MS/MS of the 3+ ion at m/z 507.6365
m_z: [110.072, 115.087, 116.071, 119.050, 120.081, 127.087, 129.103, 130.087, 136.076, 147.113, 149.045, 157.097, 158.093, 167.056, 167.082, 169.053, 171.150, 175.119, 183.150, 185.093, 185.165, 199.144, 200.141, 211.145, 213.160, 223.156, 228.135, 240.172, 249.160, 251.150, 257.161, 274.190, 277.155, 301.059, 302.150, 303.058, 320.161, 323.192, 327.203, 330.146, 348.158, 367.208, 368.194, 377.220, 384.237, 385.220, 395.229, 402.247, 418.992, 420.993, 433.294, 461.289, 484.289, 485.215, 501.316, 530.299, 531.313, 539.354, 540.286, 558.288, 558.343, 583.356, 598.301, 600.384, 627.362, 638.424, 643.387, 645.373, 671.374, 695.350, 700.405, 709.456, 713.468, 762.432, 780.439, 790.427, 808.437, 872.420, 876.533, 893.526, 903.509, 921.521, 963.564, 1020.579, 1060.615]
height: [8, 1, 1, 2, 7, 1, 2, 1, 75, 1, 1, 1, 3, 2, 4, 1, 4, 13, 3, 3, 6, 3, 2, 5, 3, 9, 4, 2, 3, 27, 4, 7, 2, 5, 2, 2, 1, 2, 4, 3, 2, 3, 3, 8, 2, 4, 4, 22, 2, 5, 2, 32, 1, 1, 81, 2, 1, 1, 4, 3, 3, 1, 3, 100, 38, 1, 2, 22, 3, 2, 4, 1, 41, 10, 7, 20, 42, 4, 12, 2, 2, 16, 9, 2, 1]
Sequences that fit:
  HLPLPSYLVVQVR: 0.99
Mods: none | Formula: C72H117N19O17 | Theoretical neutral mass: 1519.8875 Da | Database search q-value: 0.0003 | Organism: Enterobacter cloacae | Observed mass: 1519.888 Da
Marked peaks:
110.072  imm. H
136.076  imm. Y
157.097  PS-CO internal
158.093  y1-NH3
167.082  PS-H2O internal
171.150  VV-CO internal
175.119  y1
183.150  LP-CO internal
185.093  PS internal
185.165  LV-CO internal
199.144  VV internal
200.141  VQ-CO internal
211.145  LP internal
213.160  LV internal
223.156  a2
228.135  VQ internal
249.160  YL-CO internal
251.150  b2
257.161  y2-NH3
274.190  y2
277.155  YL internal
323.192  b6++
327.203  VVQ internal
330.146  PSY-H2O internal
348.158  PSY internal
384.237  y3-H2O
385.220  y3-NH3
395.229  PLPS internal
402.247  y3
433.294  a4
461.289  b4
484.289  y4-NH3
501.316  y4
558.343  b5
583.356  y5-NH3
600.384  y5
627.362  b6-H2O
645.373  b6
671.374  PLPSYL internal
713.468  y6
780.439  a7
790.427  b7-H2O
808.437  b7
876.533  y7
893.526  a8
903.509  b8-H2O
921.521  b8
963.564  y8
1060.615  y9

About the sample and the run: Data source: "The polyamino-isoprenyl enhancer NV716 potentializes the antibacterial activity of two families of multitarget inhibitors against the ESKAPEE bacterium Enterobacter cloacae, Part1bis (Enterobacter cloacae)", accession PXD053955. Sample organism: Enterobacter cloacae. Sample conditions: strain: ATCC 23355; material: cell lysate; extract: streptavidin enrichment of click-labelled proteins. Digestion of the proteins employed trypsin. MS instrument: Q Exactive Plus. Fragments with a clear isotope pattern were recalculated as singly charged ions.